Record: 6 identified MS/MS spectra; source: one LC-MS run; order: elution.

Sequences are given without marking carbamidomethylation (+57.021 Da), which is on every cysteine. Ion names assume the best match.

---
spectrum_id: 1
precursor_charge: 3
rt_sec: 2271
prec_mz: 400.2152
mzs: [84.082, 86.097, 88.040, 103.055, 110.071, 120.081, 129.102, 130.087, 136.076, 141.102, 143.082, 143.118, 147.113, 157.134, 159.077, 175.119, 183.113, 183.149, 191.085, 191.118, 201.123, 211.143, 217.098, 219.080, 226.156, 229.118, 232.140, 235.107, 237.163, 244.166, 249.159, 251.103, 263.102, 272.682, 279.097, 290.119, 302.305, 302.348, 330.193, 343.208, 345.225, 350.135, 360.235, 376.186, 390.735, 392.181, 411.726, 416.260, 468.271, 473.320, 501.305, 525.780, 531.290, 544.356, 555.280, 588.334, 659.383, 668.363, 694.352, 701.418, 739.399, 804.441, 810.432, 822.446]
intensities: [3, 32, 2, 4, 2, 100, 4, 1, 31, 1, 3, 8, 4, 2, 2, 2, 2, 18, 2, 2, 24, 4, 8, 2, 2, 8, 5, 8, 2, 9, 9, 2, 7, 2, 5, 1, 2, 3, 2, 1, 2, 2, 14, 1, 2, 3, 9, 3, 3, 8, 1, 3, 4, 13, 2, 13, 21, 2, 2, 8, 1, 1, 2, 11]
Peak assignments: y1 147.11, y3 360.24, y4 473.32, y4^2 237.16, y5 544.36, y5^2 272.68, y6 659.38, y6^2 330.19, y7 822.45, y7^2 411.73, y8^2 468.27, y9^2 525.78, b2 263.10, b3 376.19, y1-18 129.10, y1-17 130.09, y3-17 343.21, y7-18 804.44, a2 235.11, internal-DL-28 201.12, internal-DL 229.12, internal-YD-28 251.10, internal-YD 279.10, internal-YDA 350.14, internal-DLY 392.18, Imm-K-17 84.08, Imm-L/I 86.10, Imm-D 88.04, Imm-F 120.08, Imm-Y 136.08
Ranking:
* FDLYDAIGRK picked at isotope +1 | very strong
Formula: C55H84N14O16
Protein: Uncharacterized protein (QR46_4405, A0A132NNS3)
Protein's organism: Giardia duodenalis
Precursor neutral mass: 1197.624 Da (M+1 peak)

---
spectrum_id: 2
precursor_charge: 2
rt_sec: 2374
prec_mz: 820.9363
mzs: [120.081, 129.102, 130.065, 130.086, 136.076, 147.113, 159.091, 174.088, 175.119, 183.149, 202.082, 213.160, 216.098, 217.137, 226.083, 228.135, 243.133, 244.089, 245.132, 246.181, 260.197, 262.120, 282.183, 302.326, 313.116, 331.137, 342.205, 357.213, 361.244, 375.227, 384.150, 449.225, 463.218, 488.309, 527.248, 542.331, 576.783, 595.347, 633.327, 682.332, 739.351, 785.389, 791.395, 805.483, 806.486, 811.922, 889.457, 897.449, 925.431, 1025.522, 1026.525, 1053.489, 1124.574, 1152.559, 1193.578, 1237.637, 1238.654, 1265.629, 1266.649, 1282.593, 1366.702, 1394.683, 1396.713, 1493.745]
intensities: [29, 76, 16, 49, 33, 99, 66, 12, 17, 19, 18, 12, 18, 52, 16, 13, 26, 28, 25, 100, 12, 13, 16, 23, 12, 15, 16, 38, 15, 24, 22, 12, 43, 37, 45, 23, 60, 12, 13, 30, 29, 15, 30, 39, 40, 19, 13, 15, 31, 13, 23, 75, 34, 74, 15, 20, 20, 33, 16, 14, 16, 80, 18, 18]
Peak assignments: y1 147.11, y2 246.18, y3 375.23, y4 488.31, b5 682.33, b6 739.35, b7 925.43, b7^2 463.22, b8 1053.49, b8^2 527.25, b9 1152.56, b9^2 576.78, b10^2 633.33, b11 1394.68, b12 1493.75, y1-18 129.10, y1-17 130.09, y3-18 357.21, precursor-17^2 811.92, internal-VL 213.16, internal-QV 228.14, internal-LE 243.13, internal-VLE 342.21, Imm-Y 136.08, Imm-W 159.09
Ranking:
* RYQAYGWQVLEVK picked at isotope +1 | very strong
Formula: C77H114N20O20
Protein: Transketolase (QR46_3322, A0A132NRR6)
Protein's organism: Giardia duodenalis
Precursor neutral mass: 1639.858 Da (M+1 peak)

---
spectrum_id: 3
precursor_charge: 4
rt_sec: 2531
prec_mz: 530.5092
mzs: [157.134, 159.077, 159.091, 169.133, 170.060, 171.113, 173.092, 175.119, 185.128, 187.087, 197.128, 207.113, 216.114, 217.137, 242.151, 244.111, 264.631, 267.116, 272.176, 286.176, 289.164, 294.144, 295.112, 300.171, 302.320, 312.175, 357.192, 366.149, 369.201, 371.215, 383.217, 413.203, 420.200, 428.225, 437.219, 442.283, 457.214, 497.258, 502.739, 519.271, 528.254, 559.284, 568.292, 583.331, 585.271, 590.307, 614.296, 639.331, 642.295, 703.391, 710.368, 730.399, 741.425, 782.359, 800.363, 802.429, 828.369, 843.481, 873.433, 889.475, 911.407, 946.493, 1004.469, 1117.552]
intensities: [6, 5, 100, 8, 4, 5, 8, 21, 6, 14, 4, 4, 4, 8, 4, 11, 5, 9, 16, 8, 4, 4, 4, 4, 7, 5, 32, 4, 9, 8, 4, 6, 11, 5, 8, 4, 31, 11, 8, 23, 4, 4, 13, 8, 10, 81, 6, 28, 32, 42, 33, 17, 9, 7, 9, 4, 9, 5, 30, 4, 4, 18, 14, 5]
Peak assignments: y1 175.12, y2 312.18, y3 369.20, y4 497.26, y5 568.29, y6 639.33, y7 710.37, y8 873.43, y8^2 437.22, y9 1004.47, y9^2 502.74, y10 1117.55, y10^2 559.28, b4 457.21, b5 528.25, b5^2 264.63, b6 585.27, b7 642.30, b8 828.37, b9-18 911.41, a7 614.30, internal-AL-28 157.13, internal-TA 173.09, internal-AL 185.13, internal-MY-28 267.12, internal-TAL 286.18, internal-MY 295.11, internal-MYA 366.15, Imm-W 159.09
Ranking:
* RGQDAGGWTALMYAAAQGHR picked at isotope +2 | very strong
Formula: C90H137N31O27S
Precursor neutral mass: 2118.008 Da (M+2 peak)

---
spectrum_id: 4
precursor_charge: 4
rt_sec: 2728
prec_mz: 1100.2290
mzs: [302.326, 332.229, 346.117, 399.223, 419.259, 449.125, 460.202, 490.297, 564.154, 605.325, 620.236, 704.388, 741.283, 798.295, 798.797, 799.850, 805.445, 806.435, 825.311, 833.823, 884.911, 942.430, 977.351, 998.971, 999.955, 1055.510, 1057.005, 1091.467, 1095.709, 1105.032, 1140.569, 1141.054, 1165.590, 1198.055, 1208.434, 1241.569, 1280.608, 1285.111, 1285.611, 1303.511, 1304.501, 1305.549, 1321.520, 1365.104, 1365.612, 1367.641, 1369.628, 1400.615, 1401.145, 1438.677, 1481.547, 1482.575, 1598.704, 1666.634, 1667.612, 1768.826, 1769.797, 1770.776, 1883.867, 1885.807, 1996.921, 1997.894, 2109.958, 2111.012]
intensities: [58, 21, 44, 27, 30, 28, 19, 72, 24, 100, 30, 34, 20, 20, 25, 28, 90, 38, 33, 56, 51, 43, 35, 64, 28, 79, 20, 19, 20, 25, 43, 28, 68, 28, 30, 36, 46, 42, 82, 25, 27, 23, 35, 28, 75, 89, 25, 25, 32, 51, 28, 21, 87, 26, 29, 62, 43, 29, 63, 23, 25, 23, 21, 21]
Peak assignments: y3 332.23, y4 419.26, y5 490.30, y6 605.33, y7 704.39, y8 805.45, y11 1165.59, y12 1280.61, y13 1367.64, y14 1438.68, y15 1598.70, y15^2 799.85, y17 1768.83, y17^2 884.91, y18 1883.87, y18^2 942.43, y19 1996.92, y19^2 998.97, y20^2 1055.51, y21^2 1105.03, y22^2 1140.57, y23^2 1198.06, y24^2 1241.57, y25^2 1285.11, y26^2 1365.10, b3 449.13, b4 564.15, b7 977.35, b10 1208.43, b11 1321.52, b12 1481.55, b12^2 741.28, b13^2 798.30, b14 1666.63, b14^2 833.82, y34-17^2 1769.80, b11-18 1303.51, b11-17 1304.50, b14-17^2 825.31, internal-CNA 346.12, internal-DAVL 399.22, b13^2 iso1 798.80, y25^2 iso1 1285.61, y26^2 iso1 1365.61
Ranking:
* CQCDYLHSGSLCNACSSDAVLIDGLCASDSCITVDASGKK picked at isotope +3 | very strong
Formula: C175H284N52O68S6
Precursor neutral mass: 4396.887 Da (M+3 peak)

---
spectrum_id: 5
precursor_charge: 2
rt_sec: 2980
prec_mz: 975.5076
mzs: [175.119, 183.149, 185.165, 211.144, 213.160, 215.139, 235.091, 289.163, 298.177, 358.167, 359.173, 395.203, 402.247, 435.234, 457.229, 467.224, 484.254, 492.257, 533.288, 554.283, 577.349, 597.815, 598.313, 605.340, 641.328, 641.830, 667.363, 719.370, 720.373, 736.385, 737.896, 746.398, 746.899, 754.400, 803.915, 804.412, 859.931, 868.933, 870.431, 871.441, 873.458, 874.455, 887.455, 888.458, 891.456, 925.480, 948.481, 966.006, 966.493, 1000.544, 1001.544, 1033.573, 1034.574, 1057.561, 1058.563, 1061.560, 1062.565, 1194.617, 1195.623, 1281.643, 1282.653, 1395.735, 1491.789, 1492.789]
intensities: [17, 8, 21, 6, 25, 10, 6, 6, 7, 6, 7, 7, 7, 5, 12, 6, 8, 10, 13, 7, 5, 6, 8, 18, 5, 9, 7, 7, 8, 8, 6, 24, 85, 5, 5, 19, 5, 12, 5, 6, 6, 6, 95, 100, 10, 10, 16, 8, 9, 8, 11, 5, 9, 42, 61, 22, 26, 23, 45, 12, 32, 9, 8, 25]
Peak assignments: y1 175.12, y2 289.16, y3 402.25, y4 533.29, y5 719.37, y7 887.46, y8 1000.54, y9 1057.56, y10 1194.62, y10^2 597.82, y11 1281.64, y11^2 641.33, y13 1491.79, y13^2 746.40, y14^2 803.92, b2 213.16, b4 457.23, b5 554.28, b6 667.36, b7 754.40, b8 891.46, b9 948.48, b10 1061.56, y7-17 870.43, y8-17^2 492.26, y15-17^2 859.93, b7-18 736.39, b8-18 873.46, a2 185.17, a10 1033.57, precursor-17^2 966.01, internal-PL-28 183.15, internal-PL 211.14, internal-PLS 298.18, internal-MLN 359.17, internal-LSHG 395.20, internal-PLSH 435.23, internal-PLSHGI 605.34, y10^2 iso1 598.31, y11^2 iso1 641.83, y5 iso1 720.37, y13^2 iso1 746.90, y14^2 iso1 804.41, y7-17 iso1 871.44, b8-18 iso1 874.46, y7 iso1 888.46, y8 iso1 1001.54, a10 iso1 1034.57, y9 iso1 1058.56, b10 iso1 1062.57, y10 iso1 1195.62, y11 iso1 1282.65, y13 iso1 1492.79
Ranking:
* VLEDPLSHGIPAWMLNR picked at isotope +2 | very strong
Formula: C88H138N24O24S
Protein: SSU ribosomal protein S18P (QR46_4180, A0A132NPD0)
Protein's organism: Giardia duodenalis
Precursor neutral mass: 1949.001 Da (M+2 peak)

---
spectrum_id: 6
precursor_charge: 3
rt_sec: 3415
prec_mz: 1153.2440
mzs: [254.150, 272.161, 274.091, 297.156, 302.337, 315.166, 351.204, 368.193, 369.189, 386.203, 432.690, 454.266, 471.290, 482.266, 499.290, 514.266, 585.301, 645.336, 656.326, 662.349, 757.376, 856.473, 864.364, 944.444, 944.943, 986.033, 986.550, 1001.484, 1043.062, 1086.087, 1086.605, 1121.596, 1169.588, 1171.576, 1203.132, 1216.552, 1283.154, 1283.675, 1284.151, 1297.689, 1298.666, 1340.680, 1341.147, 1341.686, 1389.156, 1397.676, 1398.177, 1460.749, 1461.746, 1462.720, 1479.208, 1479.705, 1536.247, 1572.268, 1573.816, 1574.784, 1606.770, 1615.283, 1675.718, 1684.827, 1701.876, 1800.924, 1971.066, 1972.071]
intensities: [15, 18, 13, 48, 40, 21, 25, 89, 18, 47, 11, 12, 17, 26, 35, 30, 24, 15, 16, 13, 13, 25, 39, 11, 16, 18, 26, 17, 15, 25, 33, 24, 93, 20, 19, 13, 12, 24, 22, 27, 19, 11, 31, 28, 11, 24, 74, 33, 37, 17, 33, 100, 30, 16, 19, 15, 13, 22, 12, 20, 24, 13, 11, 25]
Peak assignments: y3 351.20, y4 514.27, y5 585.30, y7 757.38, y8 856.47, y11 1169.59, y12 1297.69, y13 1460.75, y14 1573.82, y15 1701.88, y16 1800.92, y18 1971.07, y18^2 986.03, y20^2 1086.09, y21^2 1121.60, y22^2 1203.13, y23^2 1283.15, y24^2 1340.68, y25^2 1398.18, y26^2 1479.71, y27^2 1536.25, y29^2 1615.28, b3 315.17, b4 386.20, b5 499.29, b6 662.35, y15-17 1684.83, y25-18^2 1389.16, y29-17^2 1606.77, b3-18 297.16, b4-18 368.19, b5-17 482.27, b6-17 645.34, b24-18^2 1341.69, a5 471.29, internal-LSA-18 254.15, internal-LSA 272.16, y13 iso1 1461.75, y18 iso1 1972.07
Ranking:
* NLSALYN(deam)DCYASLGLVQIYKPTDVTAAYGFK picked at isotope +1 | strong
Formula: C158H238N36O49S
Precursor neutral mass: 3456.710 Da (M+1 peak)

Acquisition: The sample was sourced from Giardia duodenalis assemblage B. The sample: strain: WBC6; material: trophozoites; genotype: wild type (untransfected); medium: modified TYI-S-33. Protease used: trypsin. The instrument was Q Exactive HF, and the fragmentation method was HCD.